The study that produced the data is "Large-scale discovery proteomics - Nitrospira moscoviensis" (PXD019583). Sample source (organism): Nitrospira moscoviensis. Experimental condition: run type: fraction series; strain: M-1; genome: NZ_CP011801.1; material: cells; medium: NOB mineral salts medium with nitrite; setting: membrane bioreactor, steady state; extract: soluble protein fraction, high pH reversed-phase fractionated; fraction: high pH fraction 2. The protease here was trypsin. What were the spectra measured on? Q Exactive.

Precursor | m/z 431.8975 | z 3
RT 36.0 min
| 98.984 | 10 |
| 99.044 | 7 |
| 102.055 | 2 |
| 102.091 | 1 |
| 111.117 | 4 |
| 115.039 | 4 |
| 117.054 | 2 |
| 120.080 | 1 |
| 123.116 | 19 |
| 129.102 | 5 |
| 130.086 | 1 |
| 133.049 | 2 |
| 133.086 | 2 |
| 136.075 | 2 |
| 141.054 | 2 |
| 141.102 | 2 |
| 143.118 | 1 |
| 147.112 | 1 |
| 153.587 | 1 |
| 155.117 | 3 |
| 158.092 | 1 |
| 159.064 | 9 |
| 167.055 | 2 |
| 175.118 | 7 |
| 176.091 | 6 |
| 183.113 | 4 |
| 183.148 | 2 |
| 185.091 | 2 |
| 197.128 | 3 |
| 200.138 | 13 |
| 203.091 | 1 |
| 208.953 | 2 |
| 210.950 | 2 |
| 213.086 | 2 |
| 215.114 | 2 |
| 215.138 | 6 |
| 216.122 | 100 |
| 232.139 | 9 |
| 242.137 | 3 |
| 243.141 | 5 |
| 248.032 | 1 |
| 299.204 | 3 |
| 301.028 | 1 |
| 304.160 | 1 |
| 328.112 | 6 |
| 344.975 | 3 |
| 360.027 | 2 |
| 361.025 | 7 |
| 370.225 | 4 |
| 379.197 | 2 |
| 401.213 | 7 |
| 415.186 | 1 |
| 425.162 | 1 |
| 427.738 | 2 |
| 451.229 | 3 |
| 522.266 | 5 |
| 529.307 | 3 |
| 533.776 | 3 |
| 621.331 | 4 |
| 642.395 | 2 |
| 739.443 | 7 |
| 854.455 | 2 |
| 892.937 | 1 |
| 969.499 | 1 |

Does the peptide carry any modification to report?
No, none to report.

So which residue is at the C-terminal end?
That is arginine (R).

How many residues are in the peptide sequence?
Residue count: 11.

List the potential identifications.
NLPDDPLKPER, probability 99%

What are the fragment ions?
imm(E) 102.055
y1-NH3 158.092
y1 175.118
a2 200.138
y2 304.160
y6^2+ 370.225
y3 401.213
y7^2+ 427.738
y4 529.307
y9^2+ 533.776
y5 642.395
y6 739.443
y8 969.499